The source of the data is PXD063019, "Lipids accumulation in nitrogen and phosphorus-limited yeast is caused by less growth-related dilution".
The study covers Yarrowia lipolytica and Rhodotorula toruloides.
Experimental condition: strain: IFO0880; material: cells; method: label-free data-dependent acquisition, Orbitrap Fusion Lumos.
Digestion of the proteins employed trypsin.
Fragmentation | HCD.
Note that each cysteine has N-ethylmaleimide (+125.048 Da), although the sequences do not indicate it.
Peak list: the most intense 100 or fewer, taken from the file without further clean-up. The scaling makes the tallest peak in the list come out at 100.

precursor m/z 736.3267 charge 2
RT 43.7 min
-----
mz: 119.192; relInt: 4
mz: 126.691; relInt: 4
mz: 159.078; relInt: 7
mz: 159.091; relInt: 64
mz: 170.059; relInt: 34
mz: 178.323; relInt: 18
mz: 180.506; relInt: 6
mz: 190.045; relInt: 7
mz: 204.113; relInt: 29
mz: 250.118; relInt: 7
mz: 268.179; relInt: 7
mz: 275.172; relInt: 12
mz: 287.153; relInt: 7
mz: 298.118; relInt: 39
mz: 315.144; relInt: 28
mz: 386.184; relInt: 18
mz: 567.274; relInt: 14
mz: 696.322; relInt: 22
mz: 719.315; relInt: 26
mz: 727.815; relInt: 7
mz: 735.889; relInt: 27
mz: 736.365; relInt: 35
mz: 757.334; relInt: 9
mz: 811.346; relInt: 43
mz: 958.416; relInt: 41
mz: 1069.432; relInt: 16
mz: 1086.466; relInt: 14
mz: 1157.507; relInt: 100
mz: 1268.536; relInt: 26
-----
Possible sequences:
#1 WQAQFN[Deamidated]EYEQK (confidence 0.99)
PTMs: deamidation on N6; Calculated mass: 1470.6416 Da; Precursor error: -1.8 ppm; Share of listed intensity explained: 67%
Marked peaks: 159.091 = imm. W, 275.172 = y2, 287.153 = a2, 298.118 = b2-NH3, 315.144 = b2, 386.184 = b3, 567.274 = y4, 696.322 = y5, 727.815 = parent-NH3²⁺, 811.346 = y6, 958.416 = y7, 1069.432 = y8-NH3, 1086.466 = y8, 1157.507 = y9, 1268.536 = y10-NH3